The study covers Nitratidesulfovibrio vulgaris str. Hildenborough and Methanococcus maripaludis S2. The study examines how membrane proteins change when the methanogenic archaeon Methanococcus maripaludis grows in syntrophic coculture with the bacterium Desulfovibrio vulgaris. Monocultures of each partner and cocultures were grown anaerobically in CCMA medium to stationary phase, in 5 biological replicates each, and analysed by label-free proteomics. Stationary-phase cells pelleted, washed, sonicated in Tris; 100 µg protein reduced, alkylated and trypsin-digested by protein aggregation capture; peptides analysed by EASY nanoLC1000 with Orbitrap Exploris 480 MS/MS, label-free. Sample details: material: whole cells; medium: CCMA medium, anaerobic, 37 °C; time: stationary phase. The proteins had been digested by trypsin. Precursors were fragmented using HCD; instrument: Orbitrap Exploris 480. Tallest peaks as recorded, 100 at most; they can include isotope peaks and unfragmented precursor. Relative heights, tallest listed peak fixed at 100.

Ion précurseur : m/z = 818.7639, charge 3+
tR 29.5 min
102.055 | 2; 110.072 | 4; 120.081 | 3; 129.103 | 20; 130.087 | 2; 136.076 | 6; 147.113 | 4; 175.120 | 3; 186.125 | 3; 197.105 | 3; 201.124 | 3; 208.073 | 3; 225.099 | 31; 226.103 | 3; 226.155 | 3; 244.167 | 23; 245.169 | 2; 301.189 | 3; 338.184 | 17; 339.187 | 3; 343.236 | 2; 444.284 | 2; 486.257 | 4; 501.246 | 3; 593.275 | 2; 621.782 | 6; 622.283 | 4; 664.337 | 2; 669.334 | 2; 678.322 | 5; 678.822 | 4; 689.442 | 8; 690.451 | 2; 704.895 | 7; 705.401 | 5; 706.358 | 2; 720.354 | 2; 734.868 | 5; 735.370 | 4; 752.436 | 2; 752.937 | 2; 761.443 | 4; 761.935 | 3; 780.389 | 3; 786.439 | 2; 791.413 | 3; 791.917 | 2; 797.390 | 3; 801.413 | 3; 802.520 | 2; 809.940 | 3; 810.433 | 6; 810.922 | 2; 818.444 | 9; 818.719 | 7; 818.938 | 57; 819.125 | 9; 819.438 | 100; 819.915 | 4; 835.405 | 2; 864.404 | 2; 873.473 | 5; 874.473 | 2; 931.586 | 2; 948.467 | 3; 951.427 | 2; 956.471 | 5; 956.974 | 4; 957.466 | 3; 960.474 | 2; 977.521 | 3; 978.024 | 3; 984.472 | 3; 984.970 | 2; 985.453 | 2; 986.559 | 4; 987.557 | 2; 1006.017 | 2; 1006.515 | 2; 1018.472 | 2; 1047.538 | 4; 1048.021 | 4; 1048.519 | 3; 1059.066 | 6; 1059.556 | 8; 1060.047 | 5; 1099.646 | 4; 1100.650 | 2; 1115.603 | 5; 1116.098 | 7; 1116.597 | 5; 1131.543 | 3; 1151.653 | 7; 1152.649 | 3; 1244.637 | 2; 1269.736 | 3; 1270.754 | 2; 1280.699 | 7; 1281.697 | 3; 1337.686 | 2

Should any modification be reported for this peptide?
Modifications to report: none.

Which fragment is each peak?
147.113 = y1, 244.167 = y2, 343.236 = y3, 444.284 = y4, 786.439 = y8, 873.473 = y9, 986.559 = y10, 1099.646 = y11, 1269.736 = y13, 752.436 = y15^2, 977.521 = y19^2, 1059.066 = y20^2, 1115.603 = y21^2, 225.099 = b2, 338.184 = b3, 501.246 = b4, 864.404 = b7, 951.427 = b8, 593.275 = b10^2, 621.782 = b11^2, 678.322 = b12^2, 734.868 = b13^2, 791.413 = b14^2, 956.471 = b18^2, 1006.017 = b19^2, 129.103 = y1-18, 130.087 = y1-17, 226.155 = y2-18, 1047.538 = b20-18^2, 197.105 = a2, 201.124 = internal IS, 102.055 = immonium E, 110.072 = immonium H, 120.081 = immonium F, 136.076 = immonium Y, 226.103 = b2 M+1, 245.169 = y2 M+1, 339.187 = b3 M+1, 622.283 = b11^2 M+1, 678.822 = b12^2 M+1, 735.370 = b13^2 M+1, 752.937 = y15^2 M+1, 791.917 = b14^2 M+1, 874.473 = y9 M+1, 956.974 = b18^2 M+1, 978.024 = y19^2 M+1, 987.557 = y10 M+1, 1006.515 = b19^2 M+1, 1100.650 = y11 M+1, 1116.098 = y21^2 M+1, 1116.597 = y21^2 M+2

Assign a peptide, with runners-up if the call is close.
SHIYSEFSPHGILISGGEVTVPK
Chance of being right: 0.99